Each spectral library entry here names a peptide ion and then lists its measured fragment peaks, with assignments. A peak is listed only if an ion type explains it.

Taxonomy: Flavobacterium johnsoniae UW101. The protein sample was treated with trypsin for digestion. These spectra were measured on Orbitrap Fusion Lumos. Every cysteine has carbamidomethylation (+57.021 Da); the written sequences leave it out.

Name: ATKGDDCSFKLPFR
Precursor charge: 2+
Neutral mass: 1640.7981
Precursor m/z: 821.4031
186.124 / 198 [internal-KG]
419.240 / 809 [y3]
532.326 / 302 [y4]
735.365 / 596 [y12²⁺]
894.526 / 229 [y7]
1054.540 / 458 [y8]
1169.574 / 248 [y9]
1341.621 / 999 [y11]
Conf.: almost certain, 99%

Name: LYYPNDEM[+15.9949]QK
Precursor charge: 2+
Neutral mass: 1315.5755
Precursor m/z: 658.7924
129.102 / 644 [y1-H2O]
130.086 / 149 [y1-NH3]
136.075 / 736 [Imm-Y]
147.112 / 286 [y1]
212.103 / 66 [internal-PN]
249.159 / 999 [a2]
258.144 / 66 [y2-NH3]
277.154 / 617 [b2]
358.207 / 68 [y3-CH4SO]
422.204 / 78 [y3]
439.189 / 466 [y7²⁺]
487.253 / 76 [y4-CH4SO]
716.317 / 82 [y6-CH4SO]
780.314 / 110 [y6]
813.372 / 628 [y7-CH4SO]
877.369 / 829 [y7]
976.431 / 159 [y8-CH4SO]
1040.434 / 232 [y8]
Conf.: almost certain, 99%